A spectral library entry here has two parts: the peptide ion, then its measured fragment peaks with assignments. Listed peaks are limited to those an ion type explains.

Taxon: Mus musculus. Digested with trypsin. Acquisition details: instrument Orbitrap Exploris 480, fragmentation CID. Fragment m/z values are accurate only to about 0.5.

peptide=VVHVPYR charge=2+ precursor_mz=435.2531
• 158.13; 2 (y1-NH3+)
• 171.16; 2 (a2+)
• 175.04; 13 (y1+)
• 336.11; 100 (b3+)
• 407.20; 5 (a4+)
• 417.23; 16 (b4-H2O+ or y3-H2O+)
• 534.23; 14 (y4+)
• 535.27; 4 (y4+ isotope)
• 671.36; 8 (y5+)
How sure: 90%